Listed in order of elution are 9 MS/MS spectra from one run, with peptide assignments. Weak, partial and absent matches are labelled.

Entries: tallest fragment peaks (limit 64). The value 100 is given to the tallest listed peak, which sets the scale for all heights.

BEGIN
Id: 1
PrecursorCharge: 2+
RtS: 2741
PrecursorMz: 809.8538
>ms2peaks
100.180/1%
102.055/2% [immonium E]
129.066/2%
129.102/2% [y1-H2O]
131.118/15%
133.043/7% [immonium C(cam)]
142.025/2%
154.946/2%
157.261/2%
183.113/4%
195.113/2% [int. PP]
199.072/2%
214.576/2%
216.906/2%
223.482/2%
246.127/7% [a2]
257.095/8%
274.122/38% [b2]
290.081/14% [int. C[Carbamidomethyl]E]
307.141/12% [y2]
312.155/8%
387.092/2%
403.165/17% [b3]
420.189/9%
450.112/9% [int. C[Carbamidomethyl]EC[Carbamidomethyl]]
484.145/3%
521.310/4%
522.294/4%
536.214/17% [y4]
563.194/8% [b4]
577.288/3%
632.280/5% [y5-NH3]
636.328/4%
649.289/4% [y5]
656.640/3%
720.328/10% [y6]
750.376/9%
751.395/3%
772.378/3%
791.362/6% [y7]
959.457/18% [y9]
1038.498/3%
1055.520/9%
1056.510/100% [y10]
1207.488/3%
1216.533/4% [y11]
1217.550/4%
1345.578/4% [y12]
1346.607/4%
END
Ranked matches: {"LC[Carbamidomethyl]EC[Carbamidomethyl]PPAAAINN[Deamidated]C[Carbamidomethyl]K": "85%", "LC[Carbamidomethyl]EC[Carbamidomethyl]PPAAAIN[Deamidated]NC[Carbamidomethyl]K": "15%"}
Modified residues: carbamidomethylation on C2, carbamidomethylation on C4, deamidation on N12 and carbamidomethylation on C13
Mass error: -1.2 ppm
Intensity explained: 71%
Stretches of unproven order: L1-C2, P6-A7, N11-N12, C13-K14

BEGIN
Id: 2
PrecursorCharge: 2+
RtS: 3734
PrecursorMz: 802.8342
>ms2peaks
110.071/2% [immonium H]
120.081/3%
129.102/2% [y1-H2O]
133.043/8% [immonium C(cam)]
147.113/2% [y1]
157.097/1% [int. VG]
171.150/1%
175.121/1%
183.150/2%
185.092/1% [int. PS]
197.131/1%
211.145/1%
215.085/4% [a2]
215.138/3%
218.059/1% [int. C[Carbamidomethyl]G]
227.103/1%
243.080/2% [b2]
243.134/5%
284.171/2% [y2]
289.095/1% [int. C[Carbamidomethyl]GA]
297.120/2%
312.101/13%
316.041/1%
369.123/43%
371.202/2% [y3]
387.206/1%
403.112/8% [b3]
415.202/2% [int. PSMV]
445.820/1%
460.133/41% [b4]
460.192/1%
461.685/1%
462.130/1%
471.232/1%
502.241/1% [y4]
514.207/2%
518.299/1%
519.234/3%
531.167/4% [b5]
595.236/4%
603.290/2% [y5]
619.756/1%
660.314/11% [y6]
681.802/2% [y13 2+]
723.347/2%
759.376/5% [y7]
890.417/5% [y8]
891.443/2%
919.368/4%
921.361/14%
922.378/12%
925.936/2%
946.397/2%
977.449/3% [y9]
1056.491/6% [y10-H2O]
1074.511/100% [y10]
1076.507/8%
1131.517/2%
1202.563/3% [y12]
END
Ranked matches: {"C[Pyro-carbamidomethyl]VC[Carbamidomethyl]GAPSMVGTMSHK": "75%"}

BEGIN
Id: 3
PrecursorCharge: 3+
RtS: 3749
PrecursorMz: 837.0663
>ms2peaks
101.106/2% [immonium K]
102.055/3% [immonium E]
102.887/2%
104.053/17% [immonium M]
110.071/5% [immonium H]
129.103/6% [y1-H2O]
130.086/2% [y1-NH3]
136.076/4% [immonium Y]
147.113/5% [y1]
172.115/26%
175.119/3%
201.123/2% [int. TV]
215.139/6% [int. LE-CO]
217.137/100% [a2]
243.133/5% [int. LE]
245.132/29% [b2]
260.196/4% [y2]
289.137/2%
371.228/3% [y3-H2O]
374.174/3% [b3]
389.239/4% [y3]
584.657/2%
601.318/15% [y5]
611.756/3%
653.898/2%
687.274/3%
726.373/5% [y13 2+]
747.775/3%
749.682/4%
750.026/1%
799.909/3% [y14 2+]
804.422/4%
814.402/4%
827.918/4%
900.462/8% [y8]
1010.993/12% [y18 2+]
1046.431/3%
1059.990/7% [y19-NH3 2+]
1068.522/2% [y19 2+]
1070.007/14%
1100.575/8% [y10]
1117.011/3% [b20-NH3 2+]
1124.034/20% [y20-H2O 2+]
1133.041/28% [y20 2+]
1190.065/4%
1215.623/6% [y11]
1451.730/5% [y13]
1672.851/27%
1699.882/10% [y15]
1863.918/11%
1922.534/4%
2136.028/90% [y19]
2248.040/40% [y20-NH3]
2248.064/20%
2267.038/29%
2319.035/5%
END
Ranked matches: {"MLEN[Deamidated]GTYTFHVDTVGNKPDELK": "90%"}
Modified residues: deamidation on N4
Mass error: -2.9 ppm
Intensity explained: 72%
Stretches of unproven order: M1-L2, G5-Y7, H10-V11, T13-V14, G15-K17, P18-D19

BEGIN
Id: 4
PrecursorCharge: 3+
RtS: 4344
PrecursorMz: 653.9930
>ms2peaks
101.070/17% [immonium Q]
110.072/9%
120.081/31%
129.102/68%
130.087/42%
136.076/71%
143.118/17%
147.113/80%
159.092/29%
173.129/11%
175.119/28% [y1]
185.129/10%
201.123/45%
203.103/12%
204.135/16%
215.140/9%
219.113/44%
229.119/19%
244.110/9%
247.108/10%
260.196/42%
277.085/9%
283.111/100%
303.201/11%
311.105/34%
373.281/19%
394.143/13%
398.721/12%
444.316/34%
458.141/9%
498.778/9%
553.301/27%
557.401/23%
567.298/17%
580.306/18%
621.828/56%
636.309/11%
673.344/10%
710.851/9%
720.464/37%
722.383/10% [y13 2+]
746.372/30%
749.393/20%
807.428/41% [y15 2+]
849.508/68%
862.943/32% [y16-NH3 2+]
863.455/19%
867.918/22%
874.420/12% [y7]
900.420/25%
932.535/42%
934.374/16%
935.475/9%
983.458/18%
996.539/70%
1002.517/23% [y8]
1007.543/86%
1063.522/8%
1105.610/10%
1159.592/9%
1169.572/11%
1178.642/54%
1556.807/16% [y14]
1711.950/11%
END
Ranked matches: {"GC[Carbamidomethyl]QGLADAALKEAEEQIR via the M+1 peak": "75%"}

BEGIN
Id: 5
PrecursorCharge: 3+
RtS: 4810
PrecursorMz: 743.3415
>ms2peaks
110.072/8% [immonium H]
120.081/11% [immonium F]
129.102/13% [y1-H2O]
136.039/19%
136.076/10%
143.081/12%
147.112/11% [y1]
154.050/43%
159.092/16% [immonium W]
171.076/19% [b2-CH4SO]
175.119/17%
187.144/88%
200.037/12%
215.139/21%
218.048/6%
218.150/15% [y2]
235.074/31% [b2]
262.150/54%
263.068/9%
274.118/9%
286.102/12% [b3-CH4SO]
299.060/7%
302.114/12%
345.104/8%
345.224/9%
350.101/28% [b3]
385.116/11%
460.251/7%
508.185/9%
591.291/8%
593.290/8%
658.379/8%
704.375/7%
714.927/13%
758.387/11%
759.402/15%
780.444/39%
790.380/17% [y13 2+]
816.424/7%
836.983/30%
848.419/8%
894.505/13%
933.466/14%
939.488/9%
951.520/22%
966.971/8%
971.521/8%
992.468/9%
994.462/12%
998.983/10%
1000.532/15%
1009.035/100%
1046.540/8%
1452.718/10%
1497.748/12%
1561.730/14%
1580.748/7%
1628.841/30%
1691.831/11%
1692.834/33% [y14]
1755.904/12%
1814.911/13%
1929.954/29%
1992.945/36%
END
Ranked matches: {"SM[Oxidation]DWIEMNHLNSFLM[Dioxidation]IAK": "20%", "SM[Oxidation]DWIEM[Dioxidation]NHLNSFLMIAK": "15%"}

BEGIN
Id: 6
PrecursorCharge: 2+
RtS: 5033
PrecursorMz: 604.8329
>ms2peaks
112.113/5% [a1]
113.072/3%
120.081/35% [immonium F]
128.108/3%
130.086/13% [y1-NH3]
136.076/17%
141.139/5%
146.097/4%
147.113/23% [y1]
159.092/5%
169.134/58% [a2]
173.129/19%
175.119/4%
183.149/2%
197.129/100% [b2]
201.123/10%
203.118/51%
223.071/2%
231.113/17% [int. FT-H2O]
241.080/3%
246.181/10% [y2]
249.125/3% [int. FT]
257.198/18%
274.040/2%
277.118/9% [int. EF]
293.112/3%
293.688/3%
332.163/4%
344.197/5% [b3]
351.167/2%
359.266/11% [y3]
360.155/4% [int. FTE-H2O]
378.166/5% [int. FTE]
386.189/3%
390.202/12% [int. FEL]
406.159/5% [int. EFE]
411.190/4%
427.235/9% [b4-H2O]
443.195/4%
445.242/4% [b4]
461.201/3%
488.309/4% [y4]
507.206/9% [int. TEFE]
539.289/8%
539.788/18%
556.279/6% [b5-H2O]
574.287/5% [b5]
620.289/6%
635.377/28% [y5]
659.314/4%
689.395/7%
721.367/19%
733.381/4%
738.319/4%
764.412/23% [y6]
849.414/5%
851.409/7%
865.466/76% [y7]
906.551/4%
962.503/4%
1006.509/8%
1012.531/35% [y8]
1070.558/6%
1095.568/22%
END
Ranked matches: {"[Delta:H(2)C(2)]-LGFTEFELVK": "65%"}

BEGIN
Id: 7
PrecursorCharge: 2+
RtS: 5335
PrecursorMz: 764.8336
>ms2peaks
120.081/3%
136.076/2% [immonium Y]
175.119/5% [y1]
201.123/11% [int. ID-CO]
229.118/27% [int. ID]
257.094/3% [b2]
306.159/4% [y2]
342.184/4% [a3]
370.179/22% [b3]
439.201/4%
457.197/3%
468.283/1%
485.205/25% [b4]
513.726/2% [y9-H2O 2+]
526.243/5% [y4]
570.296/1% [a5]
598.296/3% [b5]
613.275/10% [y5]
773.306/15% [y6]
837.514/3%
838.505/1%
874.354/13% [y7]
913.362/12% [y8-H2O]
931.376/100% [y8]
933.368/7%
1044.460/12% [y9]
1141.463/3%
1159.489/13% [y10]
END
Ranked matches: {"C[Pyro-carbamidomethyl]IIDIGTC[Carbamidomethyl]SGYMR": "75%"}

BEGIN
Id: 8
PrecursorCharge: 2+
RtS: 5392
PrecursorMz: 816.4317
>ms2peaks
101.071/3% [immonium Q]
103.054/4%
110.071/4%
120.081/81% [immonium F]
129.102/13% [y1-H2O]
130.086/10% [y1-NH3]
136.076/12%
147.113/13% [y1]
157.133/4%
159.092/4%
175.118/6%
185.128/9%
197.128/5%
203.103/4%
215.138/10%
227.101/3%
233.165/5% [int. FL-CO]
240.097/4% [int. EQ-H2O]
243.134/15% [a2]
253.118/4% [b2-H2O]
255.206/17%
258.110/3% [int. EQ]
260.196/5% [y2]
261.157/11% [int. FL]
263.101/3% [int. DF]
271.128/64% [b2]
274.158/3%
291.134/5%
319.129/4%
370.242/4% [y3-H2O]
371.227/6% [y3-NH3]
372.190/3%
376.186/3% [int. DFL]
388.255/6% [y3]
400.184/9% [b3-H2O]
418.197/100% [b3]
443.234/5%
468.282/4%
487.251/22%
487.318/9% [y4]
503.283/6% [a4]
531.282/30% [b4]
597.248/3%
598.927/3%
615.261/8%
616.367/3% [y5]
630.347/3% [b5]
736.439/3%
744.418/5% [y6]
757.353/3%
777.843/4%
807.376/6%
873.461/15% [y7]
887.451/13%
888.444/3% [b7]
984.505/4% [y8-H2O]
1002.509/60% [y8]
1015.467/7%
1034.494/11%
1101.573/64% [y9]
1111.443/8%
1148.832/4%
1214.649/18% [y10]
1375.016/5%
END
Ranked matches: {"[Acetyl]-LDFLVEEQEVQIK": "80%"}

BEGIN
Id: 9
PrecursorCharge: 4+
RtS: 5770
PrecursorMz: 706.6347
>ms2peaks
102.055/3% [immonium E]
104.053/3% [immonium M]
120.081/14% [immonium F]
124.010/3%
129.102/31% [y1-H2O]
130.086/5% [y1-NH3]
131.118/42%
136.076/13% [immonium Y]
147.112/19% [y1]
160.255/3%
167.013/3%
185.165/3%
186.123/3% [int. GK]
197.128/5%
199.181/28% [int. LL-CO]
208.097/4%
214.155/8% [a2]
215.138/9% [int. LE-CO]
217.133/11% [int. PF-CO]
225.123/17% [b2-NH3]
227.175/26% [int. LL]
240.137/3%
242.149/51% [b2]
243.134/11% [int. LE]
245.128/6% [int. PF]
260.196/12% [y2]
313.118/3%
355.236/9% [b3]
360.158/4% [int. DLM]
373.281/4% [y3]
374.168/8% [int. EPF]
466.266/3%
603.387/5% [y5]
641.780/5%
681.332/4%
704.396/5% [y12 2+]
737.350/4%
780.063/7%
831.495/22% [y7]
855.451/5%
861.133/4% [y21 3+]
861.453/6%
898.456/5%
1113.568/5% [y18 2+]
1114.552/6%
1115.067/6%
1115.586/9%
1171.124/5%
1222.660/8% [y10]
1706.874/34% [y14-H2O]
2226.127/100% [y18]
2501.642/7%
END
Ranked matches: {"LQLLEPFEKW[Oxidation]DGKDYIDLMVLIK via the M+1 peak": "65%", "LQLLEP[Oxidation]FEKWDGKDYIDLMVLIK via the M+1 peak": "25%"}

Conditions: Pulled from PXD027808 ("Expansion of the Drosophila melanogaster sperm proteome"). The sample comes from Drosophila melanogaster. Proteomic analysis of sperm isolated from seminal vesicles of Drosophila melanogaster males to expand the sperm proteome. Sperm came from 7-day-old virgin and mated males, about 300 males pooled per replicate, with two biological replicates per condition planned. For digestion, trypsin was used. Spectra were acquired on Q Exactive.